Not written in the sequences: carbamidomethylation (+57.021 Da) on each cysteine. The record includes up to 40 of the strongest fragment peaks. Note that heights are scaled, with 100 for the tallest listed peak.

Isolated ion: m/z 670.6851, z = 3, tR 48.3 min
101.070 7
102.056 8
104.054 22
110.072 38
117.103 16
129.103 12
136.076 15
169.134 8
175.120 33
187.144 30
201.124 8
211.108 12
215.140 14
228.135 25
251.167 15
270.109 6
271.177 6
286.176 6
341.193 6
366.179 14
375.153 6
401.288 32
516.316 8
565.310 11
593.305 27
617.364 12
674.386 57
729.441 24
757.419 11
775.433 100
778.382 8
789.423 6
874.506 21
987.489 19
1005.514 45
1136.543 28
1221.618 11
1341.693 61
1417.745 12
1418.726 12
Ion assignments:
175.120	y1
401.288	y3
516.316	y4
617.364	y5
674.386	y6
775.433	y7
874.506	y8
1221.618	y11
1417.745	y13
228.135	b2
593.305	b5
789.423	b7
1136.543	b10
271.177	y2-NH3
757.419	y7-H2O
211.108	b2-NH3
987.489	b9-H2O
565.310	a5
201.124	internal VT
366.179	internal VEH
375.153	internal TGTD
101.070	immonium Q
102.056	immonium E
104.054	immonium M
110.072	immonium H
Best candidate: VQVEHPVSEMVTGTDIIR
Estimated probability: 0.99
Lower-ranked matches: none close
Mods: none
Precursor error: +4.1 ppm
Cleavages seen: 10 of 17
Measured neutral mass: 2009.033 Da
Stretches of unproven order: V1-Q2, V3-H5, P6-V7, S8-M10

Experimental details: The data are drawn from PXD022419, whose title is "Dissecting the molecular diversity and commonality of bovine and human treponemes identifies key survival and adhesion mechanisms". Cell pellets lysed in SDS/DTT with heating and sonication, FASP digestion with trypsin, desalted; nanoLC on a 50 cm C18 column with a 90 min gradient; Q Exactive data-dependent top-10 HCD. Recorded for this sample: material: cell pellet. Digestion protease: trypsin. The instrument in this experiment was Q Exactive.